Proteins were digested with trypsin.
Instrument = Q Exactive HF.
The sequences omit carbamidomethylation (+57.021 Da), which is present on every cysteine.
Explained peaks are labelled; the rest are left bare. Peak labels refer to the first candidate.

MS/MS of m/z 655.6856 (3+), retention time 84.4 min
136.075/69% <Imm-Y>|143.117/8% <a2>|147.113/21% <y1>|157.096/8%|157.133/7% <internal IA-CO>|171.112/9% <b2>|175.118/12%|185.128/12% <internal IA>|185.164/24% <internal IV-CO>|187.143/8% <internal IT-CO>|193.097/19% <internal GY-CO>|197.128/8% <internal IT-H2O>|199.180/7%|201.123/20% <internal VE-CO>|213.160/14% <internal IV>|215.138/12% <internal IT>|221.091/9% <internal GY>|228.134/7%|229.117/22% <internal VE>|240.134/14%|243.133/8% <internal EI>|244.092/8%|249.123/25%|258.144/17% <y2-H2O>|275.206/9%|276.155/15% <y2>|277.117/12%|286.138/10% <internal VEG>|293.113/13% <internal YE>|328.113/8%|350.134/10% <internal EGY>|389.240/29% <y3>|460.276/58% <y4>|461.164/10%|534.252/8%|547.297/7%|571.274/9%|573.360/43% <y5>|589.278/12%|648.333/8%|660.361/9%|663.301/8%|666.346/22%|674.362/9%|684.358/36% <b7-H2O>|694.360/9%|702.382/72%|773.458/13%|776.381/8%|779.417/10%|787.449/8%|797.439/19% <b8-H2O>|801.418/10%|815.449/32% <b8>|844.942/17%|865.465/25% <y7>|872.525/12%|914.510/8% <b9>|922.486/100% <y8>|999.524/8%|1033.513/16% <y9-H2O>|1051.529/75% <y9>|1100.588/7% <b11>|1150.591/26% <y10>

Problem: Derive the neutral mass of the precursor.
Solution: 1964.035 Da. Working: subtract the proton mass 1.00728 from the m/z, then multiply by 3.

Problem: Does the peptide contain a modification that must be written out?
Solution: Modifications to report: none.

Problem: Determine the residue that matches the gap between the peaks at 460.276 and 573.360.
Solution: The residue matching the gap of 113.084 is leucine or isoleucine (L/I), residue mass 113.084.

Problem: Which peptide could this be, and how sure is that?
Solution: LGITTSEIVEGYEIALEK (99%)

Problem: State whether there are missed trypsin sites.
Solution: None present.

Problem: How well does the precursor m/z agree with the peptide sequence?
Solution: The error is -0.2 ppm, given a calculated m/z of 655.6857.